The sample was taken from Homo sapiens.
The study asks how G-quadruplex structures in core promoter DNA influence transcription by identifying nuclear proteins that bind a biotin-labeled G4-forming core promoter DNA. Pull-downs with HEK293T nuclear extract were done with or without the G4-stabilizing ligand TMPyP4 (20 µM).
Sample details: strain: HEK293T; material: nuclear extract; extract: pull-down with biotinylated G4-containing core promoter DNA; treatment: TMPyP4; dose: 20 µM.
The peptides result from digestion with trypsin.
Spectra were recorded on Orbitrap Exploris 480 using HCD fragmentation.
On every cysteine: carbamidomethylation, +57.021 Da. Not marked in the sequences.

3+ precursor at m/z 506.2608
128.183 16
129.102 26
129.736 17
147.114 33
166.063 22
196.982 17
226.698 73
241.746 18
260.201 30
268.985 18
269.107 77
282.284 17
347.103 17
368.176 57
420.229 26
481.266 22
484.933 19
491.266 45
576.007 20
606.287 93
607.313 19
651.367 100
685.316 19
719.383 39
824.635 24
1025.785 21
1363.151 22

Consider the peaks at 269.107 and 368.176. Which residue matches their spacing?
The residue matching the gap of 99.069 is valine (V), residue mass 99.068.

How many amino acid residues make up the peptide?
Peptide length = 13 residues.

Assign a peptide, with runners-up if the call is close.
MHVLLGM[Oxidation]LDACIK
Confidence: 99%

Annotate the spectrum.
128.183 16 ?
129.102 26 y1-H2O
129.736 17 ?
147.114 33 y1
166.063 22 ?
196.982 17 ?
226.698 73 ?
241.746 18 ?
260.201 30 y2
268.985 18 ?
269.107 77 b2
282.284 17 ?
347.103 17 int DAC
368.176 57 b3
420.229 26 y3
481.266 22 b4
484.933 19 parent-CH4SO+++
491.266 45 y4
576.007 20 ?
606.287 93 y5
607.313 19 ?
651.367 100 b6
685.316 19 ?
719.383 39 y6
824.635 24 ?
1025.785 21 ?
1363.151 22 ?